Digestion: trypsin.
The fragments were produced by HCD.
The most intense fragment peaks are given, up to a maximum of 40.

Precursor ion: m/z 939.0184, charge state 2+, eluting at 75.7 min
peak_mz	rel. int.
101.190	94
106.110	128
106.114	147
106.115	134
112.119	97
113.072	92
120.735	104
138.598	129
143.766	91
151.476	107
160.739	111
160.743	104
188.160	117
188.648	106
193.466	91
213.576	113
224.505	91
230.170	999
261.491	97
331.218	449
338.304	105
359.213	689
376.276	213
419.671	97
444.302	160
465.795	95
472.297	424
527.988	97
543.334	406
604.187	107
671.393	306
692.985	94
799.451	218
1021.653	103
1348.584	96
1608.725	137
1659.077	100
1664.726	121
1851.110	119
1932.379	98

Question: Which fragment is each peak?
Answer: 230.170 whole tag; 359.213 b1; 331.218 a1; 472.297 b2; 543.334 b3; 671.393 b4; 799.451 b5; 376.276 y1; 444.302 a2

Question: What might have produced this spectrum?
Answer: {"[+229.1629]-ELAQQIEEETTK[+229.1629]": "secure"}

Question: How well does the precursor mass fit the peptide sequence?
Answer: With a calculated m/z of 939.0170, the error comes to +1.5 ppm.

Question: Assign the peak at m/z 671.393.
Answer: Ion: b4. m/z: 671.393. Corresponds to the first 4 residues (ELAQ), charge 1+.

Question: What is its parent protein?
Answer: Probable ATP-dependent RNA helicase DDX23 (Dmel\CG10333, Q9VJ74), residues 482 to 493 (shared; other genes: 1).

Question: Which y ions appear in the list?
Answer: y1.